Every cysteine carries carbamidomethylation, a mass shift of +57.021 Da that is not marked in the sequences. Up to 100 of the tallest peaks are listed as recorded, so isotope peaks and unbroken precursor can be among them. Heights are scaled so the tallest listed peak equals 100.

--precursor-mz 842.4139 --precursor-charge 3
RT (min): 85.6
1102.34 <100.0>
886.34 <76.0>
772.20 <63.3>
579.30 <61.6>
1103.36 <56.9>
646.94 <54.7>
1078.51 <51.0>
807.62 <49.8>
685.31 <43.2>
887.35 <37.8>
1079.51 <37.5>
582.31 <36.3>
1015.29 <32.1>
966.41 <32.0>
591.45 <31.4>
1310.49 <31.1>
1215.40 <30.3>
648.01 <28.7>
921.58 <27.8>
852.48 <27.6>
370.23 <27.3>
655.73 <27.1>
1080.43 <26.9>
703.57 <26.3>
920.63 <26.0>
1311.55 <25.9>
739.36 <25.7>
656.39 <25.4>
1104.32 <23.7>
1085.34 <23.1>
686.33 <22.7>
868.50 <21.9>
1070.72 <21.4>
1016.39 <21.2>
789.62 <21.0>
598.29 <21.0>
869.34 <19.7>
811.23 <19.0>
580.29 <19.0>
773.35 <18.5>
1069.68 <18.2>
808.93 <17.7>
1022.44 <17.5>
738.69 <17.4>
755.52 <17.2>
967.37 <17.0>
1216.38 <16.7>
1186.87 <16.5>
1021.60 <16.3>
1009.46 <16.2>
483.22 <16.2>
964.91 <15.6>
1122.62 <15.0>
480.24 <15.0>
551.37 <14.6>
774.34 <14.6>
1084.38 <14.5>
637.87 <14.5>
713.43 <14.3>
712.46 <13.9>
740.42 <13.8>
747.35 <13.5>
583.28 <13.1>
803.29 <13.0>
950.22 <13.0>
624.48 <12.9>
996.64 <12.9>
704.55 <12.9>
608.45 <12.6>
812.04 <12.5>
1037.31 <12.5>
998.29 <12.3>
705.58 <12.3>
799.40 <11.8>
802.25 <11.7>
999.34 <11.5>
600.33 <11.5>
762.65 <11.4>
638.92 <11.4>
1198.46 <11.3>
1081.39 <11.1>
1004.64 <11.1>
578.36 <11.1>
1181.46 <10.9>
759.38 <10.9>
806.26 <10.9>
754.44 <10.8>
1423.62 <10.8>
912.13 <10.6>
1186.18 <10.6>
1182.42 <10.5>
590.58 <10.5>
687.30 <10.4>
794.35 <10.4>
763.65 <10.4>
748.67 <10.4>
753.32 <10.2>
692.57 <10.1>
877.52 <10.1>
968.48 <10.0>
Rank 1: R(+10)AELVCLNNTEISENSSDLSQK(+8)
Estimated probability: 0.99
Mods: a heavy SILAC label on R1 and a heavy SILAC label on K22
Molecular formula: C89[13C]12H171N25[15N]6O41S
Theoretical neutral mass: 2524.2194 Da
Precursor mass error: +0.2 ppm
Explained intensity: 51%
Source protein: Ankycorbin (RAI14, Q9P0K7)
Taxon: Homo sapiens
Residues whose order the peaks leave open: R1-L4, N9-T10, S20-Q21
Explained peaks: 483.22 (y4+), 598.29 (y5+ +D), 685.31 (y6+ +S), 772.20 (y7+ +S), 886.34 (y8+ +N), 1015.29 (y9+ +E), 1102.34 (y10+ +S), 1215.40 (y11+ +I), 608.45 (y11++), 480.24 (b4+), 579.30 (b5+ +V), 739.36 (b6+ +C), 852.48 (b7+ +L), 966.41 (b8+ +N), 1181.46 (b10+ +NT), 591.45 (b10++), 1310.49 (b11+ +E), 655.73 (b11++), 1423.62 (b12+ +I), 712.46 (b12++), 877.52 (b15++ +SEN), 1078.51 (b19++), 1186.18 (b21++ +SQ), 1084.38 (y10-H2O+), 646.94 (b11-H2O++), 370.23 (y3+ or b6++), 580.29 (b5+ 13C), 686.33 (y6+ 13C), 740.42 (b6+ 13C), 773.35 (y7+ 13C), 887.35 (y8+ 13C), 967.37 (b8+ 13C), 1016.39 (y9+ 13C), 1103.36 (y10+ 13C), 1216.38 (y11+ 13C), 1311.55 (b11+ 13C)

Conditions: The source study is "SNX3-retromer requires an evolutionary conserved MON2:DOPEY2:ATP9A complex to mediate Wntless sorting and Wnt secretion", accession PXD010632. Source organism: Homo sapiens. The sample: strain: RPE-1; material: cell lysate; extract: GFP nanotrap immunoprecipitation; silac channels: GFP (light), GFP-SNX3 (medium), GFP-SNX12 (heavy). Protease used: trypsin. The fragmentation method was CID, and the measurements were made on LTQ Orbitrap Velos. Fragment masses are of low resolution, good to about 0.5 m/z.